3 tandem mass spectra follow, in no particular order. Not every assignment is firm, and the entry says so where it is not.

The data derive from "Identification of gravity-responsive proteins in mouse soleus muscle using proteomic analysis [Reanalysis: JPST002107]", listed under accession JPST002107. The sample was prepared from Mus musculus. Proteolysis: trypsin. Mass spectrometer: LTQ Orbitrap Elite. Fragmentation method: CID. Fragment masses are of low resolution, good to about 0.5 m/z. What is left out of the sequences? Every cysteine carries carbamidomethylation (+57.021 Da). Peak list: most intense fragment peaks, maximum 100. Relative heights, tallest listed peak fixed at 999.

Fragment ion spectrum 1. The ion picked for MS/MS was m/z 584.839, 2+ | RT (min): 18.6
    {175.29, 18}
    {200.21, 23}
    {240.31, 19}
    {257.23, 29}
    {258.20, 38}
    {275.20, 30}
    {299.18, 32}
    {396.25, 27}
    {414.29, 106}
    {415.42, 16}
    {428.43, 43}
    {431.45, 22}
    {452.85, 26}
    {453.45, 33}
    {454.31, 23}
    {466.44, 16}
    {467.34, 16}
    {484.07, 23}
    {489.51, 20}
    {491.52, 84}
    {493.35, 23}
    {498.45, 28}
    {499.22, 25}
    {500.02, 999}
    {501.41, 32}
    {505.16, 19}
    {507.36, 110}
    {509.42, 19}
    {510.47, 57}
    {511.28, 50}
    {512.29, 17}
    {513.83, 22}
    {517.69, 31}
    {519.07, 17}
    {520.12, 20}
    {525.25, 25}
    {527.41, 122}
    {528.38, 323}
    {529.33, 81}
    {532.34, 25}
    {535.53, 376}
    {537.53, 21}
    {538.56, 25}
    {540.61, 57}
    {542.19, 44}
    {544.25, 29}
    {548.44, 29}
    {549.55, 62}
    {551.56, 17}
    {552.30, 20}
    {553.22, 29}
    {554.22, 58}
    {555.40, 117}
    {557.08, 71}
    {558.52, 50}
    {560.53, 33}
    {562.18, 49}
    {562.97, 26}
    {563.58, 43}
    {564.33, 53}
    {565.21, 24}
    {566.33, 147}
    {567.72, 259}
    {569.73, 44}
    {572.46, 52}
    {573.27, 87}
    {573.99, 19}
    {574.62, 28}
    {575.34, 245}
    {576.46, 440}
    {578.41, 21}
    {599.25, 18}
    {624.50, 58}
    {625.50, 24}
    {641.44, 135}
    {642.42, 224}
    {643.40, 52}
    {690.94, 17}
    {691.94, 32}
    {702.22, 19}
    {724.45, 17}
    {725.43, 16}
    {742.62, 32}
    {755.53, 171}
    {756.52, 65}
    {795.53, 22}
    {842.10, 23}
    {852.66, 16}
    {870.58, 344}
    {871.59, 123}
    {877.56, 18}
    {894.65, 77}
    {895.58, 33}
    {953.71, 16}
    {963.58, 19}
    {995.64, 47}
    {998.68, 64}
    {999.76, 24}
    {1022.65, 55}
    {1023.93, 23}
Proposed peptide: VAKDLNPGVQK
Chance of being right: 99%
Other candidates: n/a
Monoisotopic mass: 1167.6612 Da; Protein match: LIM and cysteine-rich domains protein 1 (Lmcd1, Q8VEE1)
Fragment matches: 275.20 [y2+]; 431.45 [y4+]; 528.38 [y5+]; 642.42 [y6+]; 755.53 [y7+]; 870.58 [y8+]; 998.68 [y9+]; 500.02 [y9++]; 535.53 [y10++]; 414.29 [b4+]; 527.41 [b5+]; 641.44 [b6+]; 795.53 [b8+]; 894.65 [b9+]; 1022.65 [b10+]; 257.23 [y2-H2O+]; 258.20 [y2-NH3+]; 396.25 [b4-H2O+]; 415.42 [b4+ 13C]; 529.33 [y5+ 13C]; 643.40 [y6+ 13C]; 756.52 [y7+ 13C]; 871.59 [y8+ 13C]; 895.58 [b9+ 13C]; 999.76 [y9+ 13C]

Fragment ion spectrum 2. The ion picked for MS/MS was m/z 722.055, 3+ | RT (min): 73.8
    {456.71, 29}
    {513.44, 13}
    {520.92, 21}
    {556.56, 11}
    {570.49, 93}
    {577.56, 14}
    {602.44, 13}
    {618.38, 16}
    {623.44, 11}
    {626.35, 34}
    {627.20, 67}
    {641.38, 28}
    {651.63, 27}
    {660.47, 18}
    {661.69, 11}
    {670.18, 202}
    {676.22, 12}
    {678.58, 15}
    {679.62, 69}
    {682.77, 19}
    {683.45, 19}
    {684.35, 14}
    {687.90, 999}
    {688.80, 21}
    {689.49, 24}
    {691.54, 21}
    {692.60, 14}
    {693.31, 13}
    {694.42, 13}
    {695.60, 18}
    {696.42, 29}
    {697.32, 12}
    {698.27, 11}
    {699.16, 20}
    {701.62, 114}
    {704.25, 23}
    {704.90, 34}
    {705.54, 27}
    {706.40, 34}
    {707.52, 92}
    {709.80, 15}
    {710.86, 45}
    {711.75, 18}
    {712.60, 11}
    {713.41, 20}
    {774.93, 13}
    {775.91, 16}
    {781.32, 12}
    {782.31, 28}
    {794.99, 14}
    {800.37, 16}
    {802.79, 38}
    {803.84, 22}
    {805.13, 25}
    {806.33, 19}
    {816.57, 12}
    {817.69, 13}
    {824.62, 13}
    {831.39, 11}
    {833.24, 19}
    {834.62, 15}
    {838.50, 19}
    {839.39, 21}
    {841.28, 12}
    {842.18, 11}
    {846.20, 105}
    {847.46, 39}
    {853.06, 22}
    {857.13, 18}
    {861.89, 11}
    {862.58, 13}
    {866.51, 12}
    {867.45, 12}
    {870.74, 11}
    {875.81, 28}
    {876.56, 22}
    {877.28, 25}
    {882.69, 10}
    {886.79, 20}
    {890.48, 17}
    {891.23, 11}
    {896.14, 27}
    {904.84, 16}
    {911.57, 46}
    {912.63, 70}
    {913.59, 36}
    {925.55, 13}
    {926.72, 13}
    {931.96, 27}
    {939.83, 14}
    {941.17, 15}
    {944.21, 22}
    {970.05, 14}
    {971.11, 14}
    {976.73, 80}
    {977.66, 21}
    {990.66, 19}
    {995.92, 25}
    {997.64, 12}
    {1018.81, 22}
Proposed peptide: M[+15.9949]HTAVKLNEVIVNKSHEAK
Chance of being right: 55%
Other candidates: n/a
Fragment matches: 912.63 [y8+]; 805.13 [y14++]; 911.57 [b8+]; 520.92 [b9++]; 570.49 [b10++]; 913.59 [y8+ 13C]

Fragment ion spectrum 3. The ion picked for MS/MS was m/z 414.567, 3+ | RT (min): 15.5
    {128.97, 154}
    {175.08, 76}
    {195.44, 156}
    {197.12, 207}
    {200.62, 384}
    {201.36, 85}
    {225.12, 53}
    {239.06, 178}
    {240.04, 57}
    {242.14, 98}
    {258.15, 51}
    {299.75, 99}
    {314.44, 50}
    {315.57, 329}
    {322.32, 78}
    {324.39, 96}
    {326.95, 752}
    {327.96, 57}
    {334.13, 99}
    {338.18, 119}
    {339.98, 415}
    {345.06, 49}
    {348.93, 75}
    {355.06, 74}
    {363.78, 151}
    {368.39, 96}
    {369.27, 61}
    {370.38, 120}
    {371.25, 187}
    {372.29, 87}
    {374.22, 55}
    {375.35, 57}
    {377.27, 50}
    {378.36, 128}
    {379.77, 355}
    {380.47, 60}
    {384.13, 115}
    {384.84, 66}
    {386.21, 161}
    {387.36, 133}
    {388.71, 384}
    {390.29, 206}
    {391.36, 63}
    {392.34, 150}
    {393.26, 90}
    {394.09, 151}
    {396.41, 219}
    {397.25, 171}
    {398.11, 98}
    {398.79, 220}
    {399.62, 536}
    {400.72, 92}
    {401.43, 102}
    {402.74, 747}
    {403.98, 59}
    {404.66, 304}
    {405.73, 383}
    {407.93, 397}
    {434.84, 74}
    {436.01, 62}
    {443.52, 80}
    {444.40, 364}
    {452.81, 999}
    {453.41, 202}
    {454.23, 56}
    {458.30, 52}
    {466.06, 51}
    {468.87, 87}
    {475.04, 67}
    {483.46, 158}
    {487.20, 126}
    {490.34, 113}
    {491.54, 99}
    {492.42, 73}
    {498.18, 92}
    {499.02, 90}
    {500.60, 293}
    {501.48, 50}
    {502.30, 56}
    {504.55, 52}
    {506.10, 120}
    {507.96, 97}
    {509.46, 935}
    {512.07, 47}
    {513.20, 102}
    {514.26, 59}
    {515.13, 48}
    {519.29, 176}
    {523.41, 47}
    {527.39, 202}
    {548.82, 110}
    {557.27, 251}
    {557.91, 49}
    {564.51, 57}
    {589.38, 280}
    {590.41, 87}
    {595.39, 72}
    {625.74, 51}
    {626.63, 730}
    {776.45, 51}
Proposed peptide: QEILEQVLNR
Chance of being right: 90%
Other candidates: n/a
Monoisotopic mass: 1240.6776 Da; Protein match: Fanconi anemia group I protein homolog (Fanci, Q8K368)
Fragment matches: 175.08 [y1+]; 315.57 [y5++]; 379.77 [y6++]; 557.27 [y9++]; 258.15 [b2+]; 371.25 [b3+ or b6++]